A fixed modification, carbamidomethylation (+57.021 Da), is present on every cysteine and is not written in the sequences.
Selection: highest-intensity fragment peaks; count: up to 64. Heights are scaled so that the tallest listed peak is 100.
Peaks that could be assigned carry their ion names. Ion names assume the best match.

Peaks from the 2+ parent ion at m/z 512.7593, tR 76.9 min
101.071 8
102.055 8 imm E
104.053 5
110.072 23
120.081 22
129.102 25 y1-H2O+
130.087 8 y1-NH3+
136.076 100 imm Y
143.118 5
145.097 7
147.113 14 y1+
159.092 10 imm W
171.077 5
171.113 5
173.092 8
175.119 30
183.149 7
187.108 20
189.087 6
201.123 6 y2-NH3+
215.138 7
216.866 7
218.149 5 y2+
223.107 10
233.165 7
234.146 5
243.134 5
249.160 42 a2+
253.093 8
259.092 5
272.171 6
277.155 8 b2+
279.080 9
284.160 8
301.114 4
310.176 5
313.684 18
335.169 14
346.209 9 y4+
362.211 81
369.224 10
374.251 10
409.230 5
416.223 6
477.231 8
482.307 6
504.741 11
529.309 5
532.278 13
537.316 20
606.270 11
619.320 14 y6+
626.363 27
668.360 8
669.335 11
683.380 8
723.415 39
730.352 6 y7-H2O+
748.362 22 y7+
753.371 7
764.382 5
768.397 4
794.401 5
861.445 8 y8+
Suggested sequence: YLESWGAAK (0.98)
PTMs: none | Mass error: +1.5 ppm | Matched intensity: 33% | Bond coverage: 6 of 8 | Neutral mass: 1023.504 Da

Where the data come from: Organism: Homo sapiens. Sample conditions: material: brain tissue; clinical group: idiopathic Parkinson's disease. For digestion, trypsin was used. Precursors were fragmented using HCD; instrument: Q Exactive HF.